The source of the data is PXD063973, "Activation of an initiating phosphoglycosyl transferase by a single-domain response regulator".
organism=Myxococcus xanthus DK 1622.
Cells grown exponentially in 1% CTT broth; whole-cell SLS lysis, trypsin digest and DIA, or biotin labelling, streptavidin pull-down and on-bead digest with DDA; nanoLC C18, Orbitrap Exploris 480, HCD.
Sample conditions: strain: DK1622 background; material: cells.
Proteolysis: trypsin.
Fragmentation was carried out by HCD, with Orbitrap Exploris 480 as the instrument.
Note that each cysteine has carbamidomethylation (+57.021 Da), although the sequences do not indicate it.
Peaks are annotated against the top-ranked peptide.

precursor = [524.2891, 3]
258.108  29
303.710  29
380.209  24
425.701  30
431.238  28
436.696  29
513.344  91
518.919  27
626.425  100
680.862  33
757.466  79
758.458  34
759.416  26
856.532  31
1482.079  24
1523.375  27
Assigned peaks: {"513.344": "y5", "626.425": "y6 +L", "757.466": "y7 +M", "856.532": "y8 +V", "258.108": "b3 +GAE"}
First choice: GAESLQEVMLGPVLK
Conf.: 0.90
Other candidates: -
Mass error: +1.2 ppm | Explained intensity: 51% | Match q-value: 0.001 | Measured neutral mass: 1569.845 Da | Residues whose order the peaks leave open: G1-E3, S4-E7, G11-K15